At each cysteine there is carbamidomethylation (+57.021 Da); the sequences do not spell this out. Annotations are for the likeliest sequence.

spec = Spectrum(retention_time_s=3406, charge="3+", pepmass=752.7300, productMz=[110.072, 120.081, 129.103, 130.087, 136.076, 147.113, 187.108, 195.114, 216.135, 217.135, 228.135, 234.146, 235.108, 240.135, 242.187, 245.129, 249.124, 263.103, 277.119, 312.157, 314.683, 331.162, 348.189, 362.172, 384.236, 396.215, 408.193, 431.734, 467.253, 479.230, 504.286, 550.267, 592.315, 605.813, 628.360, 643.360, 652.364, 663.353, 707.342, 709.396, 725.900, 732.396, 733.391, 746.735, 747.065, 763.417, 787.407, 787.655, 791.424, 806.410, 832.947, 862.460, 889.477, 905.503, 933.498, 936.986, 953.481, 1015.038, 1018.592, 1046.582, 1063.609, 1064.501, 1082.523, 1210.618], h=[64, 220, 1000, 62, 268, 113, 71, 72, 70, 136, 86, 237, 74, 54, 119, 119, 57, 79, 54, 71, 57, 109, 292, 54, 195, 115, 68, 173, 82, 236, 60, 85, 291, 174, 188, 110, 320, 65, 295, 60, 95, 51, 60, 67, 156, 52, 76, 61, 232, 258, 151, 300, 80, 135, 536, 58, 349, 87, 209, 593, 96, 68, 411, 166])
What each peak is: 147.113 [y1], 234.146 [y2], 348.189 [y3], 479.230 [y4], 592.315 [y5], 707.342 [y6], 806.410 [y7], 953.481 [y8], 1082.523 [y9], 1210.618 [y10], 605.813 [y10^2+], 733.391 [y13^2+], 936.986 [y16^2+], 384.236 [b3], 628.360 [b5], 314.683 [b5^2+], 791.424 [b6], 396.215 [b6^2+], 862.460 [b7], 431.734 [b7^2+], 933.498 [b8], 467.253 [b8^2+], 1046.582 [b9], 652.364 [b11^2+], 725.900 [b12^2+], 832.947 [b14^2+], 129.103 [y1-H2O], 130.087 [y1-NH3], 216.135 [y2-H2O], 331.162 [y3-NH3], 643.360 [b11-H2O^2+], 905.503 [a8], 1018.592 [a9], 746.735 [p-H2O^3+], 747.065 [p-NH3^3+], 217.135 [PF-CO internal], 228.135 [VQ internal], 235.108 [YA internal], 242.187 [LK internal], 245.129 [PF internal], 249.124 [EF-CO internal], 277.119 [EF internal], 362.172 [FVD internal], 408.193 [PFY internal], 504.286 [KEFV internal], 550.267 [PFYAA internal], 663.353 [PFYAAL internal], 120.081 [imm(F)], 136.076 [imm(Y)]
Sequence: RVQPFYAALKEFVDLMNSK
Estimated confidence: 90%
Modified residues: none | Theoretical neutral mass: 2255.1773 Da | Protein match: Gamma-butyrobetaine dioxygenase (BBOX1, O75936) | Protein's organism: Homo sapiens | Observed mass: 2255.168 Da

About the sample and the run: The sample was obtained from Homo sapiens. Dissociation method: HCD.